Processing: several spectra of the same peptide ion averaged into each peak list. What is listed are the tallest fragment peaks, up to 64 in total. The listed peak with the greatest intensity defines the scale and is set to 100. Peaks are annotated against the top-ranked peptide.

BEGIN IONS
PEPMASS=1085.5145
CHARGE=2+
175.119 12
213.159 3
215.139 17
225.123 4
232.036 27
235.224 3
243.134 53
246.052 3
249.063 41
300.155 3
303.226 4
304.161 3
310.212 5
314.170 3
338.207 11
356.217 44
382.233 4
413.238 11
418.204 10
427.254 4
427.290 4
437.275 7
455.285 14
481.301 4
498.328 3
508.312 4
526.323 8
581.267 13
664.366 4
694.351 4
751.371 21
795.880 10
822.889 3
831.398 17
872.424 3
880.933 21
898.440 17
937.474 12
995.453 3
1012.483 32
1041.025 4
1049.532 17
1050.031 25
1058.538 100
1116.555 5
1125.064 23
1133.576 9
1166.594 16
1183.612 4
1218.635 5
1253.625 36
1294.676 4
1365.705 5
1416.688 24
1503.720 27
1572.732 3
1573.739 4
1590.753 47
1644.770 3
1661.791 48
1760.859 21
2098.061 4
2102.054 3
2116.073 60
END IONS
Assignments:
175.119 → y1 +R
304.161 → y2 +E
418.204 → y3 +N
581.267 → y4 +Y
694.351 → y5 +L
751.371 → y6 +G
898.440 → y7 +F
1012.483 → y8 +N
243.134 → b2 +EL
356.217 → b3 +I
455.285 → b4 +V
526.323 → b5 +A
995.453 → y8-NH3
225.123 → b2-H2O
338.207 → b3-H2O
437.275 → b4-H2O
508.312 → b5-H2O
1572.732 → b14-NH3
215.139 → a2
427.290 → a4
498.328 → a5
1573.739 → b14-NH3 13C
First choice: ELIVASSY(ph)SKNFGLYNER
Confidence: favoured
Other possibilities: ELIVAS(ph)SYSKNFGLYNER (outside chance); ELIVASS(ph)YSKNFGLYNER (outside chance)
The site of the modification is ambiguous.
Protein: Aspartate aminotransferase (aspC, P00509) | Location: 237-254 | Species: Escherichia coli

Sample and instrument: The sample was obtained from Escherichia coli. Method used for fragmentation: HCD.